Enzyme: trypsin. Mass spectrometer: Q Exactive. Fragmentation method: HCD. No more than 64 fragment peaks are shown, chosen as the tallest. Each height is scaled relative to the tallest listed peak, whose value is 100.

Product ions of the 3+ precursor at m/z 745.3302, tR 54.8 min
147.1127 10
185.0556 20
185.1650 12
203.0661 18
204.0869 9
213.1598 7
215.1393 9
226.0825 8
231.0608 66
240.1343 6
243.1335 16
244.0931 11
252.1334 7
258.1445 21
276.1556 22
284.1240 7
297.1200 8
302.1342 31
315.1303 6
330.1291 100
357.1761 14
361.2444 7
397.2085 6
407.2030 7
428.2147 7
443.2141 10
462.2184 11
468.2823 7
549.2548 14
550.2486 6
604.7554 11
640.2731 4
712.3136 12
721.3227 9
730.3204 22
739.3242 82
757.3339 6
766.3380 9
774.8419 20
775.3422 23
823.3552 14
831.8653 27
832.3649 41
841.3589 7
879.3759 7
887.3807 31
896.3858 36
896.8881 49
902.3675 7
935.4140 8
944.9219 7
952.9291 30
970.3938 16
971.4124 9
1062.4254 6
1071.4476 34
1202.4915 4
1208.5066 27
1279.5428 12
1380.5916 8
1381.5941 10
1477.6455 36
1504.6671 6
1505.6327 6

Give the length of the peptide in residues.
Number of residues: 20.

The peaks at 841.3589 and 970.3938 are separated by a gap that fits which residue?
The observed gap, 129.0349, agrees with the residue mass of glutamate (E), 129.0426.

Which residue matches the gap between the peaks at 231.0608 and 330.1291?
The observed gap, 99.0683, agrees with the residue mass of valine (V), 99.0684.

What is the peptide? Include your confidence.
DDVIENAPTAHTEEYSGEEK [99%]

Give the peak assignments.
147.1127  y1
185.1650  internal-VI-CO
203.0661  a2
213.1598  internal-VI
215.1393  internal-IE-CO
226.0825  internal-EN-H2O
231.0608  b2
243.1335  internal-IE
244.0931  internal-EN
258.1445  y2-H2O
276.1556  y2
297.1200  internal-ENA-H2O
302.1342  a3
315.1303  internal-ENA
330.1291  b3
357.1761  internal-IEN
407.2030  internal-PTAH
428.2147  internal-IENA
443.2141  b4
462.2184  y4
549.2548  y5
604.7554  y10^2
640.2731  y11^2
712.3136  y6
730.3204  y13-H2O^2
739.3242  y13^2
757.3339  b7
774.8419  y14^2
775.3422  y14^2+i
831.8653  y15^2
832.3649  y15^2+i
841.3589  y7
887.3807  y16-H2O^2
896.3858  y16^2
896.8881  y16^2+i
952.9291  y17^2
970.3938  y8
1071.4476  y9
1208.5066  y10
1279.5428  y11
1380.5916  y12
1381.5941  y12+i
1477.6455  y13
1504.6671  b14-H2O
1505.6327  b14-NH3